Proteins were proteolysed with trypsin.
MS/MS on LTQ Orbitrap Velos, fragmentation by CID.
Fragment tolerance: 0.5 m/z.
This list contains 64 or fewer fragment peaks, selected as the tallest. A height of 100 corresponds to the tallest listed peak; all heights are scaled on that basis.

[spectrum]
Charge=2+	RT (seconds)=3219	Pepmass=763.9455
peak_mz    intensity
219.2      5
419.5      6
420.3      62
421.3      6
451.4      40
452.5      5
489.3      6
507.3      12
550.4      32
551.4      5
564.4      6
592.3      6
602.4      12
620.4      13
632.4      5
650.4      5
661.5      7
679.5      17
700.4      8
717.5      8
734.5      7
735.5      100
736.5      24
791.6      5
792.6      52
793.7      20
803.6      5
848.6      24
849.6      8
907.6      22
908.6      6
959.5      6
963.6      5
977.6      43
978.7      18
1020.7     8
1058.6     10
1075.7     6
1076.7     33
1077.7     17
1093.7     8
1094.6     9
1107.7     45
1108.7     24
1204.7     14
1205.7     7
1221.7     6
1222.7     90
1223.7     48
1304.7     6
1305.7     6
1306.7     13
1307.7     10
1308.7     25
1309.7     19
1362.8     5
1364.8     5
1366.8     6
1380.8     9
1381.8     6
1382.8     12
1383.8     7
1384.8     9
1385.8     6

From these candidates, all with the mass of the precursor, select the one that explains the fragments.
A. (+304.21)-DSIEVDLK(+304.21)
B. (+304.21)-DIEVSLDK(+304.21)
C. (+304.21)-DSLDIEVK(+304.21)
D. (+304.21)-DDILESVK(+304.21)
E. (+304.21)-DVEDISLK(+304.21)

C
Number of matched b and y ions: 12 for A, 6 for B, 14 for C, 6 for D and 6 for E.

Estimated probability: 99%
Peak assignments:
420.3,b1
421.3,b1 isotope
451.4,y1
452.5,y1 isotope
489.3,b2-H2O
507.3,b2
550.4,y2
551.4,y2 isotope
592.3,a3
602.4,b3-H2O
620.4,b3
661.5,y3-H2O
679.5,y3
717.5,b4-H2O
735.5,b4
736.5,b4 isotope
792.6,y4
793.7,y4 isotope
848.6,b5
849.6,b5 isotope
907.6,y5
908.6,y5 isotope
959.5,b6-H2O
977.6,b6
978.7,b6 isotope
1020.7,y6
1058.6,b7-H2O
1076.7,b7
1077.7,b7 isotope
1107.7,y7
1108.7,y7 isotope